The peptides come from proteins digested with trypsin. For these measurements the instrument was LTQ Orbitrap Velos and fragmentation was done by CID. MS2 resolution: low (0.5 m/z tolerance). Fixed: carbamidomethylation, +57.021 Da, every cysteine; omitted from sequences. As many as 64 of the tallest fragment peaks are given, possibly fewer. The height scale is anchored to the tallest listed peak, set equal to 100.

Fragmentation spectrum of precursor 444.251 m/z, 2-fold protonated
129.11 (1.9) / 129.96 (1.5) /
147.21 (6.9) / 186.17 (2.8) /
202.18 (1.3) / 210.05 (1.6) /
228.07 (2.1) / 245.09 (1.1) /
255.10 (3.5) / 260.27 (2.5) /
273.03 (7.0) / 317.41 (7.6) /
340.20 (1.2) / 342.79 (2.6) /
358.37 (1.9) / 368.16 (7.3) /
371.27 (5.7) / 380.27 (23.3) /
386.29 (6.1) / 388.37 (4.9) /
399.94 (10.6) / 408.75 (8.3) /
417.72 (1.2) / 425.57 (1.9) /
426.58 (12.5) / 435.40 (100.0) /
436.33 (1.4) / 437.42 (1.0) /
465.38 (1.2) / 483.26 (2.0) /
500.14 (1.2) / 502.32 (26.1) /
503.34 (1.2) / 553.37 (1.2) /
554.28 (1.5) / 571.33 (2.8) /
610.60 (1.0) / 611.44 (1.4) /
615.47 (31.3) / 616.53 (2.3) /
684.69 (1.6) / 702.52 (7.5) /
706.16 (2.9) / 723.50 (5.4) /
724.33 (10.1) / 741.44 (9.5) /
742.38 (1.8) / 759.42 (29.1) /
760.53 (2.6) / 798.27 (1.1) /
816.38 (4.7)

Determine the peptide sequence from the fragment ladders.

The 2+ precursor at m/z 444.251 corresponds to a neutral mass of 886.487 Da.

y ions, from the C-terminus, starting at water plus a proton (19.018):
y1 147.21: +128.19 = K/Q
y2 260.27: +113.06 = L/I
y3 317.41: +57.14 = G
y4 388.37: +70.96 = A
y5 502.32: +113.95 = N
y6 615.47: +113.15 = L/I
y7 702.52: +87.05 = S
y8 759.42: +56.90 = G
What is left from the last y ion to MH+: 128.07 = perhaps K/Q, or A + G (order unknown)

Start at 1.007 (a proton) and follow the b series from the N-terminus:
b(n) 186.17: +185.16 = perhaps A + N, or G + K/Q (order unknown)
b(n) 386.29: +200.12 = perhaps A + E, or L/I + S, or T + V (order unknown)
b(n) 571.33: +185.04 = perhaps A + N, or G + K/Q (order unknown)
b(n) 741.44: +170.11 = perhaps A + V, or G + L/I (order unknown)
From: last b ion; to: whole peptide (MH+ - H2O); difference: 128.04 = K/Q

Putting the steps together: [gap 128.07]GSLNAGL(K/Q). This is not a full sequence. Read L as L or I.

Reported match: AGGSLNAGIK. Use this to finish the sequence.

AG weighs 128.059, for the gap of 128.07.
Calculated mass 886.487 Da; observed 886.487 Da.

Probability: 99%
What each peak is: 147.21 (y1) | 260.27 (y2) | 317.41 (y3) | 388.37 (y4) | 502.32 (y5) | 615.47 (y6) | 702.52 (y7) | 759.42 (y8) | 380.27 (y8²⁺) | 408.75 (y9²⁺) | 186.17 (b3) | 386.29 (b5) | 571.33 (b7) | 741.44 (b9) | 342.79 (y7-H2O²⁺) | 399.94 (y9-H2O²⁺) | 255.10 (b4-H2O) | 483.26 (b6-NH3) | 723.50 (b9-H2O) | 724.33 (b9-NH3) | 435.40 (precursor-H2O²⁺) | 503.34 (y5+i) | 616.53 (y6+i) | 742.38 (b9+i) | 760.53 (y8+i)